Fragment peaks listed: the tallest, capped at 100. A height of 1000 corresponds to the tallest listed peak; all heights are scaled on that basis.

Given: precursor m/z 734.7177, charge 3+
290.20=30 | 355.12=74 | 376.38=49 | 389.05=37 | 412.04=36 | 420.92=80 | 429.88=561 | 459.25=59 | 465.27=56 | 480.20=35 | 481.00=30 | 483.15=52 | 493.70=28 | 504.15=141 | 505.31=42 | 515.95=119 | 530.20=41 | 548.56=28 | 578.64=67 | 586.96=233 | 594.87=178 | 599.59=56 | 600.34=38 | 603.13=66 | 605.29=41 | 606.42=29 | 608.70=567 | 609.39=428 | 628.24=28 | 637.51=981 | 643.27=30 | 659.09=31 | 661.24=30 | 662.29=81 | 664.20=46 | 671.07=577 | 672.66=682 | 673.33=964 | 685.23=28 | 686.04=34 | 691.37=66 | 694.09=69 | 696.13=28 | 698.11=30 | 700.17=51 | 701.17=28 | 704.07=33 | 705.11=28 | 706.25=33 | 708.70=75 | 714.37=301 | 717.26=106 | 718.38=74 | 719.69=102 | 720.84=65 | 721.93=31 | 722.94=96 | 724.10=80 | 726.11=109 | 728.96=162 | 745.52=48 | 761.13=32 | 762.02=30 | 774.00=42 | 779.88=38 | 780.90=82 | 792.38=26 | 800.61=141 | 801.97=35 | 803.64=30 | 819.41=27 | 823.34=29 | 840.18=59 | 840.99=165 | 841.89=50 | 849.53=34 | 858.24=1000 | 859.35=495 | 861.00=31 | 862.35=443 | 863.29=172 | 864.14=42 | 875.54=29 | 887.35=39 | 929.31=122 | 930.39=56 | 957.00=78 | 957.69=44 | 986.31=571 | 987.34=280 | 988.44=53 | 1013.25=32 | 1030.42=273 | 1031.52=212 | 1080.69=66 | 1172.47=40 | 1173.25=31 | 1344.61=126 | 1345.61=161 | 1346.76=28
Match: (tmt)-YLVGAEPAWGAPGTVDVDR
Estimated confidence: 0.99
Elemental formula: C97[13C]4H153N24[15N]O30; Precursor mass error: -0.3 ppm; Cleavages seen: 10 of 18; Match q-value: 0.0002; Protein match: Mitochondrial-processing peptidase subunit alpha (Pmpca, Q9DC61); Location: 269-287; Neutral mass: 2201.131 Da; Residues the ladder does not order: Y1-V3, A5-E6, P7-A8, P12-T14, V17-R19
Ion assignments:
y3	389.05
y8²⁺	429.88
y9²⁺	465.27
y10²⁺	493.70
y4	504.15
y4+i	505.31
y11²⁺	586.96
y5	603.13
b3	605.29
b9²⁺	608.70
b10²⁺	637.51
b4	662.29
y13²⁺	671.07
b11²⁺	673.33
y14-H2O²⁺	726.11
precursor-H2O³⁺	728.96
b14²⁺	800.61
b15-H2O²⁺	840.99
y8	858.24
y8+i	859.35
b6	862.35
b6+i	863.29
y9	929.31
y9+i	930.39
y10	986.31
y10+i	987.34
b8	1030.42
b8+i	1031.52
y11	1172.47
b11	1344.61

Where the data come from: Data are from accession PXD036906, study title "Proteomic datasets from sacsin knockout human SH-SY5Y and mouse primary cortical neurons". Origin (species): Mus musculus. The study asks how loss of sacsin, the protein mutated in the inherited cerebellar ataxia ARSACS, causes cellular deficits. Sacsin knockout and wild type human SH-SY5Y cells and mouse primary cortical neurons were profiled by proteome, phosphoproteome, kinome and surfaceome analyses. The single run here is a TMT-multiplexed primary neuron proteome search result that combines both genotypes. Proteins were proteolysed with trypsin. Fragmentation used: CID. Expect fragment mass errors of up to 0.5 m/z.